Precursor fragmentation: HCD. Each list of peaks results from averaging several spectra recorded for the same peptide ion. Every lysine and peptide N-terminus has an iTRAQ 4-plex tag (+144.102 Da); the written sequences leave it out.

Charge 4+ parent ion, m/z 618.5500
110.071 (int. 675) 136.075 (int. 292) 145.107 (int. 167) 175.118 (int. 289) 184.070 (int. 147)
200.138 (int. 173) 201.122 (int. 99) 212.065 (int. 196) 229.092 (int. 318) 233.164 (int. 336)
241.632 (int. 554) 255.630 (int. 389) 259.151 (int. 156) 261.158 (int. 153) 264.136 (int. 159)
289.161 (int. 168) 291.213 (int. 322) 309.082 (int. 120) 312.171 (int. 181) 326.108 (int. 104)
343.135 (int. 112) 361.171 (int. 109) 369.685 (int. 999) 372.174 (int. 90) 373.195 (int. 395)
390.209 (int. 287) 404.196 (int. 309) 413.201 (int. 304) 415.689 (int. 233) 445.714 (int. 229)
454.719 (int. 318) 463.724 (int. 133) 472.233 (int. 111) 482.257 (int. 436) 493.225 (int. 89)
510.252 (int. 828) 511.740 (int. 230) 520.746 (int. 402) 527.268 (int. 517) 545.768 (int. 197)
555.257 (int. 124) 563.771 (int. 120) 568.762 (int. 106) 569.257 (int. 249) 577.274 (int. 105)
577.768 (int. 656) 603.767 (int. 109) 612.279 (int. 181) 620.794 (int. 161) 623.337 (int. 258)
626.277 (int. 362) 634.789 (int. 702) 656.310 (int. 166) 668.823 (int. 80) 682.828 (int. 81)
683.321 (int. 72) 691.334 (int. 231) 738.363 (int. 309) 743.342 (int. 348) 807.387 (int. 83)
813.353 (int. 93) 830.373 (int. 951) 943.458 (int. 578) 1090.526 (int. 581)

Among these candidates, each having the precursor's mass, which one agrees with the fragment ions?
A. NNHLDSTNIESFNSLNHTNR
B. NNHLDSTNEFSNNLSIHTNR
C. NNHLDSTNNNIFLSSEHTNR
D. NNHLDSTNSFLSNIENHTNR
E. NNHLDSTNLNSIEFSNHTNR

C, which is NNHLDSTNNNIFLSSEHTNR.

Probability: 99%
Fragment ions:
175.118 → y1
289.161 → y2
390.209 → y3
527.268 → y4
264.136 → y4^2
656.310 → y5
743.342 → y6
372.174 → y6^2
830.373 → y7
415.689 → y7^2
943.458 → y8
472.233 → y8^2
1090.526 → y9
545.768 → y9^2
259.151 → b1
373.195 → b2
510.252 → b3
255.630 → b3^2
623.337 → b4
312.171 → b4^2
738.363 → b5
369.685 → b5^2
413.201 → b6^2
463.724 → b7^2
520.746 → b8^2
577.768 → b9^2
634.789 → b10^2
691.334 → b11^2
813.353 → y7-NH3
493.225 → b3-NH3
361.171 → b5-NH3^2
807.387 → b6-H2O
404.196 → b6-H2O^2
454.719 → b7-H2O^2
511.740 → b8-H2O^2
568.762 → b9-H2O^2
569.257 → b9-NH3^2
626.277 → b10-NH3^2
482.257 → a3
201.122 → internal LS
229.092 → internal NN
233.164 → internal IF-CO
261.158 → internal IF
343.135 → internal NNN
110.071 → imm H
145.107 → cleaved tag